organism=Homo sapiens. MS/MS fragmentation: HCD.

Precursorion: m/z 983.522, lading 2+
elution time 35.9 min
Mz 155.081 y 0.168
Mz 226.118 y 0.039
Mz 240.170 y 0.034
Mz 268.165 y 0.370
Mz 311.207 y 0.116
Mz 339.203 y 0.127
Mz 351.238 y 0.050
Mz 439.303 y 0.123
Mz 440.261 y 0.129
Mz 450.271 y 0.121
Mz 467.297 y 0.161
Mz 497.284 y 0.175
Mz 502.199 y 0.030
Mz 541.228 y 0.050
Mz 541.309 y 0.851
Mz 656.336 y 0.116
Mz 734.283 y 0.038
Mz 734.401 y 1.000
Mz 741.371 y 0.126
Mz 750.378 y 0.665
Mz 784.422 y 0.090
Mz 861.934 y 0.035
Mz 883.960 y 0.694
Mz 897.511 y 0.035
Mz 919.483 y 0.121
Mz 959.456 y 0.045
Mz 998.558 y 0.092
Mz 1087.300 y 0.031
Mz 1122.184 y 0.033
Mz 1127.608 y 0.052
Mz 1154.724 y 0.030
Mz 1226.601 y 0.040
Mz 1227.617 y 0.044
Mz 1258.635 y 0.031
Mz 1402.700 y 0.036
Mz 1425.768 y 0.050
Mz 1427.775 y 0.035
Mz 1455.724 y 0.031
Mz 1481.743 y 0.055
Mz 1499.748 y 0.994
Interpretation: KAPGIPSGMETLKDTPAPR
Confidence in the match: confident, 99%
Alternative assignments: none found
Mods: none | Theoretical neutral mass: 1965.0353 Da | Intensity explained: 74% | Order not fixed by the main ion series: P3-I5, S7-G8, P16-R19
Fragment matches: y14 (1499.748); y5 (541.309); y17++ (883.960); y14++ (750.378); int(PGI) (268.165); int(PG) (155.081); b5 (467.297); y4 (440.261); int(APGI) (339.203); y14-H2O++ (741.371); a5 (439.303); y18++ (919.483); b5-NH3 (450.271); y6 (656.336); y9 (998.558); y7 (784.422); y14-H2O (1481.743); y10 (1127.608); int(APG) (226.118); y13 (1402.700); y8 (897.511); y11 (1258.635); int(PSGME) (502.199)